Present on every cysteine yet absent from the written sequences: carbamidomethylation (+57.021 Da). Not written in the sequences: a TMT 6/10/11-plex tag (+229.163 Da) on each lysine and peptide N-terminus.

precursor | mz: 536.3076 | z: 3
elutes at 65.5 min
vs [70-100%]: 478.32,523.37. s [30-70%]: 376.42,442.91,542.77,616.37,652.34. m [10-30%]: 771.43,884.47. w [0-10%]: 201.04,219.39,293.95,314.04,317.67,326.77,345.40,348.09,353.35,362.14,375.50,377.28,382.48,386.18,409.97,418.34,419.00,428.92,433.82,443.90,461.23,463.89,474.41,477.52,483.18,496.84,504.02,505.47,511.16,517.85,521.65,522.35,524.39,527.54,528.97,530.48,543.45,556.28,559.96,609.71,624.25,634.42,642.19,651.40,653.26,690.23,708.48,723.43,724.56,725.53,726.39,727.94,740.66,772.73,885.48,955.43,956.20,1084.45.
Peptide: DPSLELAEFK
P(correct): 99%
PTMs: only the fixed ones; Monoisotopic mass: 1605.9020 Da; Mass error: -0.6 ppm; Bonds covered: 5 of 9; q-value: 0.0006; From protein: Intermembrane lipid transfer protein VPS13A (Vps13a, Q5H8C4); Order not shown by the fragments: D1-E5
Fragment assignments:
  478.32 b7^2
  523.37 y2
  442.91 b6^2
  376.42 y1
  616.37 b9^2
  542.77 b8^2
  652.34 y3
  771.43 b5
  884.47 b6
  653.26 y3 M+1
  1084.45 b8
  524.39 y2 M+1
  386.18 b5^2
  723.43 y4
  419.00 y5^2
  955.43 b7
  885.48 b6 M+1
  326.77 y3^2
  634.42 y3-H2O

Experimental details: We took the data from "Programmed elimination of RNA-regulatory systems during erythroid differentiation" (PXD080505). Species in the dataset: Homo sapiens and Mus musculus. Sample conditions: material: sorted blood reticulocytes; method: TMT multiplexed, SPS-MS3 with FAIMS; fraction: BPRP fraction 01. Protease for the digest: trypsin. Fragmentation type: CID. MS2 resolution: low (0.5 m/z tolerance).